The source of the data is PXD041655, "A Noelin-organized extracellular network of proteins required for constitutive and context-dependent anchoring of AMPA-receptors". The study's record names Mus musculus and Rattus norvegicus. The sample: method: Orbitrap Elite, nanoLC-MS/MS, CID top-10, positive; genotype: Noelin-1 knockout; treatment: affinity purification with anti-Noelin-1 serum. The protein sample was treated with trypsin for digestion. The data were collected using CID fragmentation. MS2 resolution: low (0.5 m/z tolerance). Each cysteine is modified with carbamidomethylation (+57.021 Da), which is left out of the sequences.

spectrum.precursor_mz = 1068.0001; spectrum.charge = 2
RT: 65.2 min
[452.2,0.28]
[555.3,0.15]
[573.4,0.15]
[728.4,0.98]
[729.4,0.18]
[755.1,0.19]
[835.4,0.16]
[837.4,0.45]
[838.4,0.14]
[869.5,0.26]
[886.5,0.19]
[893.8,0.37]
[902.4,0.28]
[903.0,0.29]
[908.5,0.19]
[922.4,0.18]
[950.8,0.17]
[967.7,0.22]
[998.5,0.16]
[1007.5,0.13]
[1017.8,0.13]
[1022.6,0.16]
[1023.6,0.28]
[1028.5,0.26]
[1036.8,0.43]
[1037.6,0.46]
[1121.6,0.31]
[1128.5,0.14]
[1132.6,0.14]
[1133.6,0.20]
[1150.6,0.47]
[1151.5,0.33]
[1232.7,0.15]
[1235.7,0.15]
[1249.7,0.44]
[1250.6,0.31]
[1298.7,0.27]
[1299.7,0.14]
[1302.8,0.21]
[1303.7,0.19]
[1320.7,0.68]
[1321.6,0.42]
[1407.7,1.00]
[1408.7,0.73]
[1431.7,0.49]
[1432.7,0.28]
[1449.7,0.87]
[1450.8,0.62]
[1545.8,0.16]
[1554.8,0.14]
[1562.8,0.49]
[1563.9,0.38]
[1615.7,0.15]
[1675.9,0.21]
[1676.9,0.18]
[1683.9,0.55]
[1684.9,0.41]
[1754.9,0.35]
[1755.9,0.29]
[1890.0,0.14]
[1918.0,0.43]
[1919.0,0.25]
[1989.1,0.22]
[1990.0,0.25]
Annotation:
- 452.2: y4
- 728.4: y6 +FE
- 1128.5: y10
- 1298.7: y12 +AV
- 1449.7: y13 +E(+21.98)
- 1562.8: y14 +I
- 1675.9: y15 +L
- 1017.8: y18^2 +TEQ
- 573.4: b5
- 837.4: b7 +IE(+21.98)
- 908.5: b8 +A
- 1007.5: b9 +V
- 1121.6: b10 +N
- 1235.7: b11 +N
- 1407.7: b13 +GD
- 1554.8: b14 +F
- 1683.9: b15 +E
- 1754.9: b16 +A
- 1918.0: b17 +Y
- 1989.1: b18 +A
- 1545.8: y14-NH3
- 555.3: b5-H2O
- 729.4: y6 iso1
- 838.4: b7 iso1
- 1299.7: y12 iso1
- 1408.7: b13 iso1
- 1450.8: y13 iso1
- 1563.9: y14 iso1
- 1676.9: y15 iso1
- 1684.9: b15 iso1
- 1755.9: b16 iso1
- 1919.0: b17 iso1
- 1990.0: b18 iso1
Candidate: TTEQLIEAVNNGDFEAYAK with a sodium ion in place of a proton (+21.982 Da); the site is not settled, probability 90%
Measured neutral mass: 2133.986 Da